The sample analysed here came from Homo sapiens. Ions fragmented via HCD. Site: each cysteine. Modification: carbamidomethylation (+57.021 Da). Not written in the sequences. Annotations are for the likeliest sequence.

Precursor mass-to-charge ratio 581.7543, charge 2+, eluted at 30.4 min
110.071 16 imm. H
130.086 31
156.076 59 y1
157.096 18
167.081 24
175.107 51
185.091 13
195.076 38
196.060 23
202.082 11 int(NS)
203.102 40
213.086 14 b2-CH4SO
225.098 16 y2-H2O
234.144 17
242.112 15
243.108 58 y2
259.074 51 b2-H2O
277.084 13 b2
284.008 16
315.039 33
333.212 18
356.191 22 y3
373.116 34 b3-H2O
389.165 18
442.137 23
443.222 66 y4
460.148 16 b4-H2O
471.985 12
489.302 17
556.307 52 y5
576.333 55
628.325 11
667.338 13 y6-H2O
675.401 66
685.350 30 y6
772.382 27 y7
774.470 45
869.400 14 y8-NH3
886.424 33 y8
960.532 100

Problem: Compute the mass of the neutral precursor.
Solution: 1161.494 Da, i.e. (m/z − 1.00728) × 2.

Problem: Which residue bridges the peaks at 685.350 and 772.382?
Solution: The spacing of 87.032 matches serine (S), whose residue mass is 87.032.

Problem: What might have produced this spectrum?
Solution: EM(+15.99)NSELSLSH (prob. 99%)
Further peaks fit a co-eluting peptide: TTGEVVSGVVSK, charge 2, m/z 581.82; its peaks: b2 203.102, y2 234.144, y3 333.212, b4 389.165, y5 489.302, y6 576.333, y7 675.401, y8 774.470, y10 960.532